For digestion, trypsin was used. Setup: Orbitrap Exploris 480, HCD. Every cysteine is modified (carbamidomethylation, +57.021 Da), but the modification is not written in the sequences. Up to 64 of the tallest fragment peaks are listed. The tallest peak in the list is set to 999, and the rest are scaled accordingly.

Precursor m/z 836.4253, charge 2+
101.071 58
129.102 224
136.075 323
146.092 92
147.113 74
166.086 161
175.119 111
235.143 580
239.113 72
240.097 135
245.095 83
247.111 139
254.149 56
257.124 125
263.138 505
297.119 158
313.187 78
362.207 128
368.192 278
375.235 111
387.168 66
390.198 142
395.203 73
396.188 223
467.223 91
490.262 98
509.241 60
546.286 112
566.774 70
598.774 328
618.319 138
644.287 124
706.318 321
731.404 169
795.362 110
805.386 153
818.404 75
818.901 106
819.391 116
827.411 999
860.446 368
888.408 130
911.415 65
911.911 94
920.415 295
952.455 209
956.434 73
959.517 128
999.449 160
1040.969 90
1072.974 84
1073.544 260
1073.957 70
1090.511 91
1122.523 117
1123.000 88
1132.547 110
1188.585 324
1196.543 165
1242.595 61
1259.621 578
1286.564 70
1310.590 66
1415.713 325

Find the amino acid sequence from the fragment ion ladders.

Charge 2+ and m/z 836.4253 put the neutral mass of the precursor at 1670.836 Da.

y ladder as read from the C-terminus, with water plus a proton (19.018) as the base:
y1 175.119: +156.101 = R
y3 375.235: +200.116 = a mass that would fit L/I + S, or T + V
y4 490.262: +115.027 = D
y5 618.319: +128.057 = Q
y6 731.404: +113.085 = L/I
y7 860.446: +129.042 = E
y8 959.517: +99.071 = V
y10 1188.585: +229.068 = a mass that would fit D + N
y11 1259.621: +71.036 = A
y? 1415.713: +156.092 = a mass that would fit R, or G + V
From the last y ion to the whole peptide (MH+): 256.13 = maybe Q + Q

Together the steps give [256.13 Da][156.092 Da]A[229.068 Da]VELQD[200.116 Da]R, with each open stretch written as its mass. L = Leu or Ile.

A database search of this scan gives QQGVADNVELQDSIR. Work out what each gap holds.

256.13 = QQ (calculated 256.117)
156.092 = GV (calculated 156.090)
229.068 = DN (calculated 229.070)
200.116 = SI (calculated 200.116)
Total: 1670.822 Da calculated, 1670.836 Da from the precursor.

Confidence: fairly high
Peak assignments: 175.119: y1; 375.235: y3; 490.262: y4; 618.319: y5; 731.404: y6; 860.446: y7; 959.517: y8; 1188.585: y10; 1259.621: y11; 1415.713: y13; 257.124: b2; 1242.595: y11-17; 239.113: b2-18; 240.097: b2-17; 297.119: b3-17; 395.203: b4-18; 396.188: b4-17; 467.223: b5-17; 795.362: b8-17; 101.071: a1; 827.411: parent-18(2+)
Another precursor seems to contribute: YVVM(ox)SAPSKDDTPM(ox)FVCGVNEK [z=3] - 147.113: y1; 263.138: b2; 362.207: b3; 390.198: y3; 509.241: b4; 546.286: y5; 706.318: y6; 805.386: y7; 952.455: y8; 1196.543: y10; 1310.590: b12